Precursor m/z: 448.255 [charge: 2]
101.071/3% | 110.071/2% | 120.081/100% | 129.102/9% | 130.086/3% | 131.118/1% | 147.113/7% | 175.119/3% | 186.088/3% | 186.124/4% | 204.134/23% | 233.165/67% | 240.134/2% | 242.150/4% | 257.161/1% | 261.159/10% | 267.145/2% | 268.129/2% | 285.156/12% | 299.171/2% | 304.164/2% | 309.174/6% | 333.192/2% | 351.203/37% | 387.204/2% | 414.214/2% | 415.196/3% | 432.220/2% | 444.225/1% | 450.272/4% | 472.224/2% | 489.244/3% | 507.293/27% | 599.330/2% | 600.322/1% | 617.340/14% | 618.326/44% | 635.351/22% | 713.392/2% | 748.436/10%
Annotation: y1+ = 147.11; y2+ = 204.13; y3+ = 351.20; y4+ = 450.27; y5+ = 507.29; y6+ = 635.35; y7+ = 748.44; b2+ = 261.16; y1-H2O+ = 129.10; y1-NH3+ = 130.09; y2-H2O+ = 186.12; y3-H2O+ = 333.19; y6-NH3+ = 618.33; a2+ = 233.17; internal QG = 186.09; internal LQ = 242.15; internal QGV = 285.16; internal LQG = 299.17; internal GVF = 304.16; imm(Q) = 101.07; imm(F) = 120.08
Candidate: FLQGVFGK [99%]
Molecular formula: C44H66N10O10 | Share of listed intensity explained: 88% | Residues whose order the peaks leave open: none

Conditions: Experimental condition: run type: standard. The fragments were produced by HCD. These are synthetic peptides, not a digest.